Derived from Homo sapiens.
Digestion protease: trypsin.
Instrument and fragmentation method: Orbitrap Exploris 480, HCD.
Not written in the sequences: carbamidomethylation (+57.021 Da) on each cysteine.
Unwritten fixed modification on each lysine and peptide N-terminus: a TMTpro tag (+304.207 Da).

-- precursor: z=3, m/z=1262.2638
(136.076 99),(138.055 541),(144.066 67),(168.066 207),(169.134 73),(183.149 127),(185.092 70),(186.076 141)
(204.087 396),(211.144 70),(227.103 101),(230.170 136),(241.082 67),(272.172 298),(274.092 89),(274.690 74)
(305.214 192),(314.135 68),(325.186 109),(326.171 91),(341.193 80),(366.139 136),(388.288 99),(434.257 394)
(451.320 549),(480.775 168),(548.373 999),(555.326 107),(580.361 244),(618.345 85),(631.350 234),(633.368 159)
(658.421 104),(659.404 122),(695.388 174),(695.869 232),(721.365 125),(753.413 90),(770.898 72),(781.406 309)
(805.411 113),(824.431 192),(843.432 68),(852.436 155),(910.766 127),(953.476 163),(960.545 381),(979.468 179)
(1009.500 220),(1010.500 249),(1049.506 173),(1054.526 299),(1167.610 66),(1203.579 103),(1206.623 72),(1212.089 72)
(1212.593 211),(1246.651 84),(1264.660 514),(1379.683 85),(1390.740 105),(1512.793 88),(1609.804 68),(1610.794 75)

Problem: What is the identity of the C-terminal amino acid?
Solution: K, that is, lysine.

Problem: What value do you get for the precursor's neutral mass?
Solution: That works out to 3783.770 Da: (m/z − 1.00728) × 3.

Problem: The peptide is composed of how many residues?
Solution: It contains 29 residues.

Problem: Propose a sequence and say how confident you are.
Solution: RGDVIDYSSSGVSTNDAS[+79.9663]PLDPITEEDEK
Confidence: 90%
Lower-ranked matches: RGDVIDYSSSGVS[+79.9663]TNDASPLDPITEEDEK, probability 5%
Localization is not certain.

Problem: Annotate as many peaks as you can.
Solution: 451.320: y1 | 1264.660: y8 | 960.545: b6 | 1054.526: y6 | 580.361: y2 | 824.431: y4 | 305.214: cleaved tag | 979.468: b16^2+ | 695.388: y3 | 1049.506: b18-H3PO4^2+ | 480.775: b6^2+ | 953.476: y5 | 633.368: b3 | 721.365: b11^2+ | 805.411: b13-H2O^2+ | 136.076: immonium Y | 326.171: internal PLD | 1379.683: y9 | 1246.651: y8-H2O | 1610.794: b13-NH3 | 1212.089: b21-H3PO4^2+ | 770.898: b12^2+ | 1609.804: b13-H2O | 1167.610: y7

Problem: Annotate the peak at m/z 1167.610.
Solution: At m/z 1167.610: y7, corresponding to the last 7 residues (ITEEDEK), charge 1+.

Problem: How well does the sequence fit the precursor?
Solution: The theoretical value, m/z 1262.2693, yields a relative error of -4.4 ppm.

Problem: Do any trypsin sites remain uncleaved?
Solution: The enzyme failed to cut after R1, giving a count of 1.